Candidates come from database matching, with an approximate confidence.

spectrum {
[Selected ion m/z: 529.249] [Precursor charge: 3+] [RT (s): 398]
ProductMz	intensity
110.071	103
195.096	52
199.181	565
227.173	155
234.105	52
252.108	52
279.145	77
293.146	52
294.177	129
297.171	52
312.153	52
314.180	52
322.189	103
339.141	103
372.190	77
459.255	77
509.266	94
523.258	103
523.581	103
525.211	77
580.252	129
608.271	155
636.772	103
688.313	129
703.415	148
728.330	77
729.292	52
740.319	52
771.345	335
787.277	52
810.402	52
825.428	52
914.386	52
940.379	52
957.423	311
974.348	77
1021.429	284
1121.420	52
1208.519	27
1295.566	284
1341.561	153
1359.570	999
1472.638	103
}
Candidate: LLSGGHWM(+15.99)DNHFR (confident)
Modifications: oxidation on M8
Calculated mass: 1584.7256 Da
Matched intensity: 57%
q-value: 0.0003
Residues the ladder does not order: G4-H6, W7-M8, D9-N10, F12-R13
Explained peaks: 322.189 -> y2, 459.255 -> y3, 688.313 -> y5, 1021.429 -> y7, 636.772 -> y10++, 1359.570 -> y11, 1472.638 -> y12, 227.173 -> b2, 1295.566 -> y11-CH4SO, 1341.561 -> y11-H2O, 199.181 -> a2, 523.581 -> precursor-NH3+++, 252.108 -> int. NH, 339.141 -> int. SGGH, 110.071 -> H immonium

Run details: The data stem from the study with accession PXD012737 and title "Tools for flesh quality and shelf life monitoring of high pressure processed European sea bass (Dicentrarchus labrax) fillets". This one is from Dicentrarchus labrax. Recorded for this sample: run type: pooled QC. Enzyme used for proteolysis: trypsin. The experiment used TripleTOF 5600 as its mass spectrometer.